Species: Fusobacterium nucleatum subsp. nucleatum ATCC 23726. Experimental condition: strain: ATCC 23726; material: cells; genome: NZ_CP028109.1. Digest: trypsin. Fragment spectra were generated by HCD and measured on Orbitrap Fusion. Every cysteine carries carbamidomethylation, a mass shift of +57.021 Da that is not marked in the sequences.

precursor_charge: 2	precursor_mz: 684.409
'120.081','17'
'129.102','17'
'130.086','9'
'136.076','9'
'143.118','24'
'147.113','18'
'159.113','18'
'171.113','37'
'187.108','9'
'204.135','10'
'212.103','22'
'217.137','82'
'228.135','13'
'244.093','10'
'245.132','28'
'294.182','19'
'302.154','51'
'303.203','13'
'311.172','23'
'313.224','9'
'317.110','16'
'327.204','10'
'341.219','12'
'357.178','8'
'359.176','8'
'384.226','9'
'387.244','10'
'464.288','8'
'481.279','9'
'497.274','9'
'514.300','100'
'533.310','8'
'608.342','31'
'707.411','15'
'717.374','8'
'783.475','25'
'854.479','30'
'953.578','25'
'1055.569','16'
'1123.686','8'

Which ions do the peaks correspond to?
y1 = 147.113, y2 = 204.135, y3 = 303.203, y5 = 514.300, y8 = 783.475, y10 = 953.578, y12 = 1123.686, b2 = 245.132, b3 = 302.154, y1-H2O = 129.102, y1-NH3 = 130.086, y2-NH3 = 187.108, y5-NH3 = 497.274, a2 = 217.137, int IG-CO = 143.118, int IG = 171.113, int PN = 212.103, int GIG = 228.135, int PNV = 311.172, int GIVG = 327.204, int IGIG = 341.219

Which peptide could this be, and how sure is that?
MIGIGIVGLPNVGK
Certainty: 0.99

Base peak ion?
Peak m/z 514.300 -> y5: the last 5 residues (PNVGK), charge 1+.